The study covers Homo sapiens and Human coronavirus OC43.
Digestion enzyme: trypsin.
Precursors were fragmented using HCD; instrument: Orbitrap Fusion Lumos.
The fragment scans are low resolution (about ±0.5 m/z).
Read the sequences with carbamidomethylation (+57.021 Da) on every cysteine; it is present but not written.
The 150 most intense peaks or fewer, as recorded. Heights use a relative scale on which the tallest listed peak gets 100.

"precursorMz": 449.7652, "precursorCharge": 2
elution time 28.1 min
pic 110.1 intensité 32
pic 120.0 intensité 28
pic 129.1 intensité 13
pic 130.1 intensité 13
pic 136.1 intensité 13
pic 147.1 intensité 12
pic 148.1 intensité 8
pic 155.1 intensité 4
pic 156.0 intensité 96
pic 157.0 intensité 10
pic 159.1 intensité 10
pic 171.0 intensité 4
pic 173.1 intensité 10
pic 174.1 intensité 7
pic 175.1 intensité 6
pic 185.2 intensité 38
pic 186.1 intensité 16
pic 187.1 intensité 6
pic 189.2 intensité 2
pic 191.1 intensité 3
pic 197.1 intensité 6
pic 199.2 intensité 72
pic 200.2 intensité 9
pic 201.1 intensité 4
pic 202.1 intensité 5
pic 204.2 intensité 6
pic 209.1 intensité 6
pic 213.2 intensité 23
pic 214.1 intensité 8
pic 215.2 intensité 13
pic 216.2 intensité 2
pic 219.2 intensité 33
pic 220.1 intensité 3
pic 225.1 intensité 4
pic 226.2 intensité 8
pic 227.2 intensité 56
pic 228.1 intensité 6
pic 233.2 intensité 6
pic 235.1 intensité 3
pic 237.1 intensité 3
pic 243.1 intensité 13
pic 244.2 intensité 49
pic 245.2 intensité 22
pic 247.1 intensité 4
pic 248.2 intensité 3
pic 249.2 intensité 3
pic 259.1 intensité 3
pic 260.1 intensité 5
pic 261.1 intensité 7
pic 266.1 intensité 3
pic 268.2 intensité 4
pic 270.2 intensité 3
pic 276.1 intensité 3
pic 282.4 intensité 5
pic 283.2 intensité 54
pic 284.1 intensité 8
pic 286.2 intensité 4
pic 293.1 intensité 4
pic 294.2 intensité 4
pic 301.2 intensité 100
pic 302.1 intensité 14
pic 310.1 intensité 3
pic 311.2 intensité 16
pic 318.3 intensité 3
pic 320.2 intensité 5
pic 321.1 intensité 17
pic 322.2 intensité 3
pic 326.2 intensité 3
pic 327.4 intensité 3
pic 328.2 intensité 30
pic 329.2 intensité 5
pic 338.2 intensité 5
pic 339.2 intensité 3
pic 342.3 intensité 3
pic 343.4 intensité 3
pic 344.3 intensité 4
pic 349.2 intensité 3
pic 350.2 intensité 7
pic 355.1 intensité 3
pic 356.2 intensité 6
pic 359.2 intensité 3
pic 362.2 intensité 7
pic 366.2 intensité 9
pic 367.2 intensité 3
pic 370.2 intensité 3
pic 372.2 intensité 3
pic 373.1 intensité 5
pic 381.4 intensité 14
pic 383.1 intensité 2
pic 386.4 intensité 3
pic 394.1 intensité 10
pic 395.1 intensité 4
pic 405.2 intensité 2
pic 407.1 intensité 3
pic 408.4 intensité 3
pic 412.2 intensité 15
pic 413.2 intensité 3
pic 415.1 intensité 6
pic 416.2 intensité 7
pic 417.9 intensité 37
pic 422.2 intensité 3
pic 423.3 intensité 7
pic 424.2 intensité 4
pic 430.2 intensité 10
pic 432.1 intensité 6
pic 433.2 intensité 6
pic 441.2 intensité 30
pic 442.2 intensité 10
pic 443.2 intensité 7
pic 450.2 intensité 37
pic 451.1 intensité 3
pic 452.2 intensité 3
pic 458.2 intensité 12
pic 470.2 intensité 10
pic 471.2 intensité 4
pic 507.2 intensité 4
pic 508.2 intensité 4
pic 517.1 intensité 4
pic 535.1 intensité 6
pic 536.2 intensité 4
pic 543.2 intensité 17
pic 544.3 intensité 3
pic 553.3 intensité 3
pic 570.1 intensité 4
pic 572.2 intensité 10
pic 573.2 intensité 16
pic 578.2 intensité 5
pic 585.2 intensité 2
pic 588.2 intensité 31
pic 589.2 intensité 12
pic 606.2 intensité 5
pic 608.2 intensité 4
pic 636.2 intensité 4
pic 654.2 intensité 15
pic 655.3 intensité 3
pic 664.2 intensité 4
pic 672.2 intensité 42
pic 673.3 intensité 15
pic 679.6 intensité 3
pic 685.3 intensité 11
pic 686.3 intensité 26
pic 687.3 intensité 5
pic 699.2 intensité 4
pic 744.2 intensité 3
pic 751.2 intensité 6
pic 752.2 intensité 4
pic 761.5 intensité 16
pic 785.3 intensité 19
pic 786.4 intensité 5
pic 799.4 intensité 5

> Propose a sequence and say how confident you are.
{"LLEIEPGK": 0.99}

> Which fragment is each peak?
129.1	y1-H2O+
147.1	y1+
199.2	a2+
227.2	b2+
283.2	y3-H2O+
301.2	y3+
328.2	a3+
356.2	b3+
430.2	y4+
543.2	y5+
544.3	y5+ isotope
654.2	y6-H2O+
672.2	y6+
673.3	y6+ isotope
785.3	y7+
786.4	y7+ isotope

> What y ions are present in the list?
y1, y3, y4, y5, y6 and y7.

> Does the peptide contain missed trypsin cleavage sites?
Zero missed sites.